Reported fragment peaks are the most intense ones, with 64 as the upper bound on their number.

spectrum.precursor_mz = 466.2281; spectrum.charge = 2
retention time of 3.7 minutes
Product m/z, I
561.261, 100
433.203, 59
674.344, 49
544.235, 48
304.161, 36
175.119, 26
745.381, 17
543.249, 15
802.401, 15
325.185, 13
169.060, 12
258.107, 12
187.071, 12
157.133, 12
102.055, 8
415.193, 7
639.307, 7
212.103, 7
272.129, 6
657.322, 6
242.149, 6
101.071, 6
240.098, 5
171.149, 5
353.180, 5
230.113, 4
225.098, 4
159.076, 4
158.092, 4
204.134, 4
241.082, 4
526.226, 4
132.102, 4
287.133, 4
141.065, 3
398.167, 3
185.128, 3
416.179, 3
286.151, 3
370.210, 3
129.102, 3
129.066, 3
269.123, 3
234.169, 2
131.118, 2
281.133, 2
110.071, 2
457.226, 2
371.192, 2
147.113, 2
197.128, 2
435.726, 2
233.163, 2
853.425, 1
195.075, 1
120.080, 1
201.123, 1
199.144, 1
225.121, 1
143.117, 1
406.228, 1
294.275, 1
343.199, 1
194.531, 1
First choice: EGALQEER (very strong)
PTMs: none
Molecular formula: C37H62N12O16
Precursor mass error: +1.0 ppm
Explained intensity: 85%
Bond coverage: 7 of 7
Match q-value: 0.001
Precursor neutral mass: 930.442 Da
Ions assigned: y1 (175.12), y2 (304.16), y3 (433.20), y4 (561.26), y4²⁺ (281.13), y5 (674.34), y6 (745.38), y7 (802.40), b2 (187.07), b3 (258.11), b4 (371.19), y1-NH3 (158.09), y2-H2O (286.15), y2-NH3 (287.13), y3-H2O (415.19), y3-NH3 (416.18), y4-H2O (543.25), y4-NH3 (544.24), y4-H2O²⁺ (272.13), y5-NH3 (657.32), b2-H2O (169.06), b3-H2O (240.10), b4-H2O (353.18), a1 (102.06), a2 (159.08), a3 (230.11), a4 (343.20), precursor-H2O²⁺ (457.23), internal-GA (129.07), internal-AL-CO (157.13), internal-AL (185.13), internal-LQ (242.15), internal-GALQ (370.21), Imm-Q (101.07)

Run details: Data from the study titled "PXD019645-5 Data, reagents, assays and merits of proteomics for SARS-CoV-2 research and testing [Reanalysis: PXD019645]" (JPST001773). The peptides result from digestion with trypsin. The experiment used Orbitrap Fusion Lumos as its mass spectrometer.